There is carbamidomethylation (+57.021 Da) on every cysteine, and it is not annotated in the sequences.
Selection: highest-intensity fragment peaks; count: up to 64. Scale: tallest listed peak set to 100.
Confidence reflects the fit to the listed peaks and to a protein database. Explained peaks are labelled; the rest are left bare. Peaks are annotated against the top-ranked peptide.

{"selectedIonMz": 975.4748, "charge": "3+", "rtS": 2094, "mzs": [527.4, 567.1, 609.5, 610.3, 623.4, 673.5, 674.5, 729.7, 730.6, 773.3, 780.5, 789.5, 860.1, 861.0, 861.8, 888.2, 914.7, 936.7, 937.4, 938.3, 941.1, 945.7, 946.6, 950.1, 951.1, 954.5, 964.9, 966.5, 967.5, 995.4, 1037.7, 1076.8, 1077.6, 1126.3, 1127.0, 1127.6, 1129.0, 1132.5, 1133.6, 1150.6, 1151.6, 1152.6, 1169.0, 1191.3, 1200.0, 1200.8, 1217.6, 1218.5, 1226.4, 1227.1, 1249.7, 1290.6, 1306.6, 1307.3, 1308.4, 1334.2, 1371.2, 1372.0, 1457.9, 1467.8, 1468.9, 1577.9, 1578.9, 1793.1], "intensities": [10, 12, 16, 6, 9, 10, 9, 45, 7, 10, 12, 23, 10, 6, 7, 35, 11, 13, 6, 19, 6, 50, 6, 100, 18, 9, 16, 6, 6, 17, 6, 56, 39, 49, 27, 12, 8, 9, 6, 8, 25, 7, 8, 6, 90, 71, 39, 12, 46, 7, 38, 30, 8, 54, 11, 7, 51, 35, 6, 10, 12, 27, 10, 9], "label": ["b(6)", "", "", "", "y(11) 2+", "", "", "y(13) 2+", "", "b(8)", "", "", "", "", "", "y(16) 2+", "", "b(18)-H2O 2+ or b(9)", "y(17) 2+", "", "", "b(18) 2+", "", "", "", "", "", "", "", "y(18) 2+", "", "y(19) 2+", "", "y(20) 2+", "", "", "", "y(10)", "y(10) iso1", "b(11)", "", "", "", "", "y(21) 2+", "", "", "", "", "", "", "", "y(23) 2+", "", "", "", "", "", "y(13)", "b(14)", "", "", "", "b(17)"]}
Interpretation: LAGADVFVYDVGM(+15.99)IPDLPADCEAVDKK (90%)
Molecular formula: C129H202N30O43S2
Error: +1.4 ppm
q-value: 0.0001
Species: Eubacterium limosum

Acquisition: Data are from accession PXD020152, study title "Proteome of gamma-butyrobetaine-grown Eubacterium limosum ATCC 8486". The sample material stems from Eubacterium limosum. Experimental condition: strain: ATCC 8486; genome: CP019962.1; material: cells; treatment: gamma-butyrobetaine as growth substrate; dose: 50 mM; medium: defined anaerobic low salt medium. The proteins were cleaved with trypsin. The spectra were recorded on Orbitrap Fusion. MS2 resolution: low (0.5 m/z tolerance).